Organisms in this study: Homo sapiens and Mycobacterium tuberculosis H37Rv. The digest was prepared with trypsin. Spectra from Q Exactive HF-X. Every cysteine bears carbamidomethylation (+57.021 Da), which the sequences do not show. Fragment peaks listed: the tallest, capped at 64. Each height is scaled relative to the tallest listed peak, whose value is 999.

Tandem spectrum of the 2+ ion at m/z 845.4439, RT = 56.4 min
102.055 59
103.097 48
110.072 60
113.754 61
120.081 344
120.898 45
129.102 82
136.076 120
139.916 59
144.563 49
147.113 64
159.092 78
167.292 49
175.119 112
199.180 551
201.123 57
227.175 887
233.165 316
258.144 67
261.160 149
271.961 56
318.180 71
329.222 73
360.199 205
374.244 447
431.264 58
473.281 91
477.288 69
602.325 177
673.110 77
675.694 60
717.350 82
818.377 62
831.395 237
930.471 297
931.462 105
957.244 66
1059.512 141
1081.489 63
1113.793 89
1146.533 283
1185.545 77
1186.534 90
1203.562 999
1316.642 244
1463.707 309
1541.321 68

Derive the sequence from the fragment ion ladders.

Neutral mass 1688.873 Da (precursor m/z 845.4439, 2+).

Series: y; read from: C-terminus; start: water plus a proton (19.018):
y1 175.119: +156.101 = R
y3 360.199: +185.080 = possibly A + N, or G + Q
y4 473.281: +113.082 = L/I
y5 602.325: +129.044 = E
y6 717.350: +115.025 = D
y7 831.395: +114.045 = N
y8 930.471: +99.076 = V
y9 1059.512: +129.041 = E
y10 1146.533: +87.021 = S
y11 1203.562: +57.029 = G
y12 1316.642: +113.080 = L/I
y13 1463.707: +147.065 = F
From the last y ion to the intact peptide (MH+): 226.17 = maybe L/I + L/I

Starting from a proton (1.007), the b series reads from the N-terminus:
b2 227.175: +226.168 = maybe L/I + L/I
b3 374.244: +147.069 = F

What the steps support is [226.168 Da]FLGSEVNDEL[185.080 Da]R; they leave the rest open. Read L as L or I.

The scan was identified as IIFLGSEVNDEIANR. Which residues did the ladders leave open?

II accounts for the 226.168 gap (calc. 226.168).
AN accounts for the 185.080 gap (calc. 185.080).
Its calculated mass is 1688.873 Da, and the precursor gives 1688.873.

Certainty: secure
Annotated peaks:
102.055 immonium E
120.081 immonium F
175.119 y1
199.180 a2
227.175 b2
233.165 int IF-CO
258.144 int LGS
261.160 int IF
318.180 int FLG
360.199 y3
374.244 b3
431.264 int IFLG
473.281 y4
602.325 y5
717.350 y6
831.395 y7
930.471 y8
1059.512 y9
1146.533 y10
1185.545 y11-H2O
1186.534 y11-NH3
1203.562 y11
1316.642 y12
1463.707 y13